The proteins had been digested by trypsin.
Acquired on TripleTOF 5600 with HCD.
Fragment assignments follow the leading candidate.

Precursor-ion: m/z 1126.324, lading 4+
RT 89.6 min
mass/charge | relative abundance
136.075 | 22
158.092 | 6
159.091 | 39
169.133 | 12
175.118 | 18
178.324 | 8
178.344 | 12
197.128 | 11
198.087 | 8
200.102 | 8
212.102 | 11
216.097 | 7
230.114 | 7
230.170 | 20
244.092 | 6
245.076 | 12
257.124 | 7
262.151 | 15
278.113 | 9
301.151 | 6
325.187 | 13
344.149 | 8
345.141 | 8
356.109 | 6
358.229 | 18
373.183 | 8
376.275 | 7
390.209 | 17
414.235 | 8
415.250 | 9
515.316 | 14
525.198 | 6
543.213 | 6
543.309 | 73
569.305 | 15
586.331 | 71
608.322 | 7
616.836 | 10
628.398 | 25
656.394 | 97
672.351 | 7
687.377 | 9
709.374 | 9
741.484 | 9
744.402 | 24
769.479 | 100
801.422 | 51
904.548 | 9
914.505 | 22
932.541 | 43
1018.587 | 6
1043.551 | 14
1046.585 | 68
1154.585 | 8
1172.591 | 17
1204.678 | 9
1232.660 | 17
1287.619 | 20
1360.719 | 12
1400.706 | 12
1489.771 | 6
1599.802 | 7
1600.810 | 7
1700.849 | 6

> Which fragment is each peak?
175.12 -> y1; 262.15 -> y2; 390.21 -> y3; 586.33 -> y5; 687.38 -> y6; 744.40 -> y7; 801.42 -> y8; 914.51 -> y9; 1043.55 -> y10; 1172.59 -> y11; 1287.62 -> y12; 1400.71 -> y13; 1599.80 -> y15; 1700.85 -> y16; 358.23 -> b1; 415.25 -> b2; 543.31 -> b3; 656.39 -> b4; 769.48 -> b5; 932.54 -> b6; 1046.59 -> b7; 1232.66 -> b8; 1360.72 -> b9; 158.09 -> y1-NH3; 373.18 -> y3-NH3; 569.31 -> y5-NH3; 1154.59 -> y11-H2O; 515.32 -> a3; 628.40 -> a4; 741.48 -> a5; 904.55 -> a6; 1018.59 -> a7; 169.13 -> int PV-CO; 197.13 -> int PV; 198.09 -> int QS-H2O; 200.10 -> int AQ; 212.10 -> int TQ-H2O; 216.10 -> int QS; 230.11 -> int TQ; 244.09 -> int QD; 245.08 -> int DE; 257.12 -> int QGA; 278.11 -> int YN; 301.15 -> int TAQ; 325.19 -> int PVQ; 345.14 -> int TQD; 414.24 -> int LTAQ; 136.08 -> Imm-Y; 159.09 -> Imm-W; 230.17 -> tag ion; 1600.81 -> y15 iso1

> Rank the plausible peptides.
[TMT6plex]-QGQIIYNWQGAQSTQDEVAASAILTAQLDEELGGTPVQSR 99%

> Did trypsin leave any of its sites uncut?
Missed sites: 0.